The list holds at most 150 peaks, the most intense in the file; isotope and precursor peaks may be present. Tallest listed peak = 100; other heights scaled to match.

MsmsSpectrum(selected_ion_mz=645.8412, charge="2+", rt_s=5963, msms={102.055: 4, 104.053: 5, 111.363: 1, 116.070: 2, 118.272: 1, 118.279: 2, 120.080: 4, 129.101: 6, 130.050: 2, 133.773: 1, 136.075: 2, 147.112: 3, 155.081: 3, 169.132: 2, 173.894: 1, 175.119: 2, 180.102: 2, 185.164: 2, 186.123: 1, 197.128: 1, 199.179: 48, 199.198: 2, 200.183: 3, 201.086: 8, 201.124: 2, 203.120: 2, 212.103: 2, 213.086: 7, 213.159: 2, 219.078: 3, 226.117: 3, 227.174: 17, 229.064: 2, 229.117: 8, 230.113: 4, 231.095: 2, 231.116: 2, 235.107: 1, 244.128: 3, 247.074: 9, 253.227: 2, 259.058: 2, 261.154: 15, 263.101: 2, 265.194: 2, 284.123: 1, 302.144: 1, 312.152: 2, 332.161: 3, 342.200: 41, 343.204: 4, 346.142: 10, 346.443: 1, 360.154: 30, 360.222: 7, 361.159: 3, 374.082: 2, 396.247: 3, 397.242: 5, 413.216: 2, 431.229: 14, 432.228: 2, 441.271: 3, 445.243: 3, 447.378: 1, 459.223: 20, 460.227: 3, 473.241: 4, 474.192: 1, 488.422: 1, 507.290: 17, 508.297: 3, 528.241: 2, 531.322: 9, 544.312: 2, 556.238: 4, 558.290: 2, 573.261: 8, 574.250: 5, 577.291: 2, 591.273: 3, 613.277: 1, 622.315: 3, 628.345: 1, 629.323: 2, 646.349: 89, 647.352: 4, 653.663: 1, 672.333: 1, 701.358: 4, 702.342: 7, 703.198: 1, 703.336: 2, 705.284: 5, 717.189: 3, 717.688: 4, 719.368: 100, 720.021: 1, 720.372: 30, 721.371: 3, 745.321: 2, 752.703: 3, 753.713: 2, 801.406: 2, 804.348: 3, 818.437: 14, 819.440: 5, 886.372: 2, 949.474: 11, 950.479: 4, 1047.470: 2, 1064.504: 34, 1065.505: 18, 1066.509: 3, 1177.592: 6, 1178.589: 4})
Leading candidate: ILDMVPDFVNK
Confidence in the match: 99%
Alternatives: none close
Elemental formula: C59H95N13O17S | Calculated monoisotopic mass: 1289.6690 Da | Precursor mass error: -0.9 ppm | Matched intensity: 68% | From protein: Sporulation protein (GXM18_01905, A0ABX6J2P5) | Species: Blautia producta | Neutral mass: 1289.668 Da
Fragment matches:
719.368	y6
199.179	a2
342.200	b3
1064.504	y9
360.154	PDF internal
720.372	y6 13C
459.223	LDMV internal
1065.505	y9 13C
507.290	y4
227.174	b2
261.154	y2
818.437	y7
949.474	y8
346.142	DMV internal
247.074	DM internal
229.117	LD internal
573.261	PDFVN internal
213.086	PD internal
360.222	y3
702.342	y6-NH3
1177.592	y10
129.101	y1-H2O
819.440	y7 13C
104.053	immonium M
950.479	y8 13C
120.080	immonium F
1178.589	y10 13C
343.204	b3 13C
473.241	b4
701.358	y6-H2O
1066.509	y9 13C2
508.297	y4 13C
361.159	PDF internal 13C
721.371	y6 13C2
460.227	LDMV internal 13C
219.078	DM-CO internal
244.128	y2-NH3
445.243	a4
147.112	y1
200.183	a2 13C
622.315	y5
201.124	LD-CO internal
1047.470	y9-NH3
203.120	MV-CO internal
263.101	DF internal
231.116	MV internal
801.406	y7-NH3
169.132	VP-CO internal
312.152	VPD internal
197.128	VP internal
235.107	DF-CO internal

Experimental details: Biological source: Blautia producta ATCC 27340 = DSM 2950. These conditions combined YCFA or BHI medium, different pH values and supplements (yeast extract, short-chain fatty acids or LPS). Full proteomes and low-molecular-weight fractions (after acidic or basic depletion of large proteins) were analysed by bottom-up proteomics, and two conditions were also analysed by top-down proteomics. The sample: strain: DSM 2950; genome: CP039126; material: cells; time: exponential phase; medium: YCFA; extract: low-molecular-weight fraction, basic depletion (ACN/TEAB). Cleavage enzyme: trypsin. Spectra were acquired by HCD fragmentation.